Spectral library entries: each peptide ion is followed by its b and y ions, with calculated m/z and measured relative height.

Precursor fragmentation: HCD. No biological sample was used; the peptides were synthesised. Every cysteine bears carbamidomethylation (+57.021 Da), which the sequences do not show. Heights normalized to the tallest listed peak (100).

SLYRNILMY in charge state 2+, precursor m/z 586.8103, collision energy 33
991.539 <37> b8
972.497 <12> y7
860.499 <100> b7
809.434 <2> y6
747.415 <56> b6
634.331 <17> b5
520.288 <6> b4
374.211 <7> b6^2+
317.669 <1> b5^2+
313.122 <25> y2
201.123 <5> b2
182.081 <35> y1

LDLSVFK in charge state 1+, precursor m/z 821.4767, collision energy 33
708.393 <8> y6
593.366 <52> y5
528.303 <13> b5
480.282 <29> y4
429.234 <47> b4
393.250 <29> y3
342.202 <30> b3
294.181 <100> y2
229.118 <30> b2
147.113 <19> y1

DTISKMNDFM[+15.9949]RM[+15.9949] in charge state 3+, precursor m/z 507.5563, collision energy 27
1104.464 <1> y8
976.369 <12> y7
905.403 <3> b8
845.328 <9> y6
790.376 <1> b7
731.285 <4> y5
703.317 <2> y11^2+
676.333 <2> b6
652.793 <95> y10^2+
616.258 <12> y4
596.251 <100> y9^2+
552.735 <15> y8^2+
469.190 <11> y3
417.198 <1> b4
330.166 <1> b3
322.154 <4> y2
308.633 <3> y4^2+
217.082 <28> b2
166.053 <28> y1

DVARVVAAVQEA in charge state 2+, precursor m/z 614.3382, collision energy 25
1013.574 <1> y10
1009.579 <56> b10
881.520 <100> b9
782.452 <73> b8
711.415 <24> b7
640.378 <25> b6
588.299 <5> y6
569.814 <20> b11^2+
541.309 <4> b5
517.262 <4> y5
505.293 <12> b10^2+
446.225 <8> y4
442.241 <2> b4
441.264 <34> b9^2+
391.730 <29> b8^2+
356.211 <3> b7^2+
347.156 <32> y3
219.098 <17> y2
215.103 <3> b2

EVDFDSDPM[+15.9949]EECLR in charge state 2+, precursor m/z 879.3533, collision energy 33
1529.588 <8> y12
1414.561 <6> y11
1267.493 <18> y10
1152.466 <21> y9
1065.434 <13> y8
950.407 <100> y7
853.354 <7> y6
808.300 <1> b7
706.319 <17> y5
606.241 <2> b5
577.276 <21> y4
533.221 <1> y8^2+
491.214 <2> b4
475.707 <37> y7^2+
448.234 <23> y3
344.145 <21> b3
288.203 <8> y2
229.118 <13> b2
175.119 <18> y1

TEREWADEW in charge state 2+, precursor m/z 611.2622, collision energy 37
1017.427 <21> b8
991.427 <3> y7
888.385 <100> b7
773.358 <15> b6
702.321 <15> b5
516.241 <14> b4
387.199 <12> b3
231.098 <5> b2
205.097 <36> y1